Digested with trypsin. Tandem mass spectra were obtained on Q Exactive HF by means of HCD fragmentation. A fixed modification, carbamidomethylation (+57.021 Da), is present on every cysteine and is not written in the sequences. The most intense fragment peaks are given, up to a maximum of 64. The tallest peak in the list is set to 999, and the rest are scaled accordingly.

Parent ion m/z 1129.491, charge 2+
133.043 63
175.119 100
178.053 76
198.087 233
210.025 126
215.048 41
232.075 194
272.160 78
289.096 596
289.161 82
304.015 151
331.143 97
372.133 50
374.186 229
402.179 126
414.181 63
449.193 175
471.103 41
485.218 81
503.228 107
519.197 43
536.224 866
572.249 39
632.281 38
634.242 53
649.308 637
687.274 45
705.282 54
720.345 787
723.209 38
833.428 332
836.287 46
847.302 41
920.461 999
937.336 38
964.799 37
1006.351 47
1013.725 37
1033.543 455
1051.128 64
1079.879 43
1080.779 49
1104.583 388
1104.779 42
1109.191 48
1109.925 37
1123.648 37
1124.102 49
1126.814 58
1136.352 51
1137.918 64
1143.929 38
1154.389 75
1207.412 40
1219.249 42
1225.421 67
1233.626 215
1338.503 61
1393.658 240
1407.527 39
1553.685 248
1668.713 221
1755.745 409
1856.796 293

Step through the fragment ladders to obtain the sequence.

The precursor ion (m/z 1129.491, charge 2+) has a neutral mass of 2256.967 Da.

y ladder from the C-terminus, baseline water + proton = 19.018:
y1 175.119: +156.101 = R
y2 289.161: +114.042 = N
y3 449.193: +160.032 = C(+57.02)
y4 536.224: +87.031 = S
y5 649.308: +113.084 = L/I
y6 720.345: +71.037 = A
y7 833.428: +113.083 = L/I
y8 920.461: +87.033 = S
y9 1033.543: +113.082 = L/I
y10 1104.583: +71.040 = A
y11 1233.626: +129.043 = E
y12 1393.658: +160.032 = C(+57.02)
y13 1553.685: +160.027 = C(+57.02)
y14 1668.713: +115.028 = D
y15 1755.745: +87.032 = S
y16 1856.796: +101.051 = T
Remainder from the last y ion to MH+: 401.18 = a gap, left open

We read the b series from the N-terminus, starting from a proton (1.007):
b2 232.075: +231.068 = a mass that would fit A + C(+57.02)
b3 289.096: +57.021 = G
b4 402.179: +113.083 = L/I
b5 503.228: +101.049 = T
b7 705.282: +202.054 = a mass that would fit D + S
b? 1154.389: +449.107 = a gap, left open
b? 1225.421: +71.032 = A
b? 1338.503: +113.082 = L/I

What the steps support is [231.068 Da]GLTSDCCEALSLALSCNR; they leave the rest open. Mass does not tell L from I, so L stands for either.

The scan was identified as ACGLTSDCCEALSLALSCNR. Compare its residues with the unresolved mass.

AC(+57.02) accounts for the 231.068 gap (calc. 231.068).
Total: 2256.960 Da calculated, 2256.967 Da from the precursor.

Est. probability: 99%
Fragment ions: {"133.043": "imm. C(cam)", "175.119": "y(1)", "232.075": "b(2)", "272.160": "GLT internal", "289.096": "b(3)", "289.161": "y(2)", "331.143": "CGL internal", "374.186": "a(4)", "402.179": "b(4)", "449.193": "y(3)", "485.218": "b(5)-H2O", "503.228": "b(5)", "519.197": "y(4)-NH3", "536.224": "y(4)", "572.249": "b(6)-H2O", "632.281": "y(5)-NH3", "649.308": "y(5)", "687.274": "b(7)-H2O", "705.282": "b(7)", "720.345": "y(6)", "833.428": "y(7)", "847.302": "b(8)-H2O", "920.461": "y(8)", "1033.543": "y(9)", "1104.583": "y(10)", "1154.389": "b(10)", "1207.412": "b(11)-H2O", "1225.421": "b(11)", "1233.626": "y(11)", "1338.503": "b(12)", "1393.658": "y(12)", "1407.527": "b(13)-H2O", "1553.685": "y(13)", "1668.713": "y(14)", "1755.745": "y(15)", "1856.796": "y(16)"}